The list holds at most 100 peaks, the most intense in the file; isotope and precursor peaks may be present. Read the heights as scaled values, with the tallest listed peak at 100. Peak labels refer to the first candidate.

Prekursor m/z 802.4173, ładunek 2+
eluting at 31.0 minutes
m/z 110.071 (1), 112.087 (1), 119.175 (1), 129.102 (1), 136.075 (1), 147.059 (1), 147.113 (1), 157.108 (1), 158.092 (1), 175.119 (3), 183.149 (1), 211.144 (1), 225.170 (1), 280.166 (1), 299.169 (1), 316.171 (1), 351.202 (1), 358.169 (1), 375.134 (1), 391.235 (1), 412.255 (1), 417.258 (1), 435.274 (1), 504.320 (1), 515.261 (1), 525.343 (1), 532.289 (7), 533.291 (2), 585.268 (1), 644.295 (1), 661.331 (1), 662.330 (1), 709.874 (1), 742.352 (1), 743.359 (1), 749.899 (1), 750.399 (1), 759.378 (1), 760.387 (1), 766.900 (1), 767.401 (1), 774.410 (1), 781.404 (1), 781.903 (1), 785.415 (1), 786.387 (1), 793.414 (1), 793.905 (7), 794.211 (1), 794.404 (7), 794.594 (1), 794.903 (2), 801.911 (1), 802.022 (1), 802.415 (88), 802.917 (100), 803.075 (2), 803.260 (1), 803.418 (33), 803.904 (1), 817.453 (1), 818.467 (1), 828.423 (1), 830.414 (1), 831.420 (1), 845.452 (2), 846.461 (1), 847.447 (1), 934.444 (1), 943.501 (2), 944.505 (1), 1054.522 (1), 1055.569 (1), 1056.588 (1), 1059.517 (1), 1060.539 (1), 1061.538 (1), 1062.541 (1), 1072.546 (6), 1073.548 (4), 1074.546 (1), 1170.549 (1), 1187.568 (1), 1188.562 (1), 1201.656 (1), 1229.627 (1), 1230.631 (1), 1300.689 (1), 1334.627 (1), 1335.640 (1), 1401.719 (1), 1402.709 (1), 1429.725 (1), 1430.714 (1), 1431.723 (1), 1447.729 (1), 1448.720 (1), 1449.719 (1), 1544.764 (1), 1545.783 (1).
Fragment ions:
802.92  prec++ isotope
802.42  prec++
803.42  prec++ 2nd isotope
794.40  prec-NH3++ isotope
532.29  b4
793.91  prec-NH3++
1072.55  y9
1073.55  y9 isotope
175.12  y1
794.90  prec-NH3++ 2nd isotope
533.29  b4 isotope
845.45  b7
943.50  y8
1429.73  b12
661.33  b5
846.46  b7 isotope
759.38  y6
1055.57  b9
1448.72  y12 isotope
1447.73  y12
1074.55  y9 2nd isotope
793.41  prec-H2O++
830.41  y7
774.41  b6
515.26  b4-NH3
157.11  y1-H2O
742.35  y6-NH3
1187.57  y10
662.33  b5 isotope
944.51  y8 isotope
1335.64  y11 isotope
1334.63  y11
831.42  y7 isotope
1230.63  b10 isotope
817.45  a7
112.09  imm R-NH3
1229.63  b10
1300.69  b11
828.42  b7-NH3
644.30  b5-NH3
1401.72  a12
158.09  y1-NH3
1188.56  y10 isotope
358.17  y3-NH3
211.14  internal PL
417.26  b3
760.39  y6 isotope
1449.72  y12 2nd isotope
1170.55  y10-NH3
375.13  internal C[Propionamide]AE
1054.52  y9-H2O
743.36  y6-NH3 isotope
585.27  internal PLC[Propionamide]AE
183.15  internal PL-CO
Likeliest peptide: RLFDEIAPLC[Propionamide]AER, 0.90
PTMs: propionamide on C10 | Chemical formula: C70H114N20O21S | Theoretical neutral mass: 1602.8188 Da | Explained intensity: 94% | Backbone bonds with an ion: 11 of 12 | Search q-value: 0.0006 | Species: Akkermansia muciniphila

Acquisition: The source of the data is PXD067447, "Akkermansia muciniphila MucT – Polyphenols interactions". Organism: Akkermansia muciniphila ATCC BAA-835. Sample conditions: strain: MucT (ATCC BAA-835); material: cells; medium: basal medium; treatment: vehicle control; time: 12 h. Protein digestion was performed with trypsin. The peptide ions were fragmented by HCD; the mass spectrometer was Orbitrap Exploris 480.